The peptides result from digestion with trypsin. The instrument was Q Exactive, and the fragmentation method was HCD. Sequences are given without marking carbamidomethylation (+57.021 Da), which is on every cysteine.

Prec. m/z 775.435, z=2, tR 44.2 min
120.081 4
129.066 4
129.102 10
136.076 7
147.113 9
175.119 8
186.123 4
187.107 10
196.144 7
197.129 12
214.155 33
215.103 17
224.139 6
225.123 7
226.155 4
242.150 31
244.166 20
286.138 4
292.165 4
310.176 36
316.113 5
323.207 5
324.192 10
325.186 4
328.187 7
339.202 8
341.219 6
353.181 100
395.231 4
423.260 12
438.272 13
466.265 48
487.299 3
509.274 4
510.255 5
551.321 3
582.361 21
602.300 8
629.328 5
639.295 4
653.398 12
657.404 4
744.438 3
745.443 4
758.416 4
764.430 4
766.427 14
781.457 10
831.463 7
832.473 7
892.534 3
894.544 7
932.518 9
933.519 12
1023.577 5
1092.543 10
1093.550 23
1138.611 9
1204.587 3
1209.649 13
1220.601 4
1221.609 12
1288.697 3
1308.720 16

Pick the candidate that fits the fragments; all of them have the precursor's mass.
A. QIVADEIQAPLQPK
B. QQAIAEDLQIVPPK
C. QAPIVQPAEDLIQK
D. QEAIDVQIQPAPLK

Choice A, QIVADEIQAPLQPK. Matched fragment ions of the b and y series: 12 for A, 4 for B, 1 for C and 3 for D.

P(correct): 0.99
Interpreted peaks: 129.102 y1-H2O; 147.113 y1; 214.155 a2; 224.139 b2-H2O; 225.123 b2-NH3; 226.155 y2-H2O; 242.150 b2; 244.166 y2; 286.138 int VAD; 316.113 int ADE; 323.207 b3-H2O; 324.192 b3-NH3; 339.202 int PLQ; 341.219 b3; 395.231 b4-NH3; 509.274 b5-H2O; 510.255 b5-NH3; 582.361 y5; 639.295 b6-NH3; 653.398 y6; 764.430 y7-NH3; 766.427 p-H2O^2; 781.457 y7; 894.544 y8; 1023.577 y9; 1138.611 y10; 1209.649 y11; 1288.697 b12-H2O; 1308.720 y12
Another precursor seems to contribute: DVIQCTSSGLQAIR (2+), giving 175.119 y1; 215.103 b2; 328.187 b3; 487.299 y4; 657.404 y6; 744.438 y7; 831.463 y8; 932.518 y9; 1092.543 y10; 1220.601 y11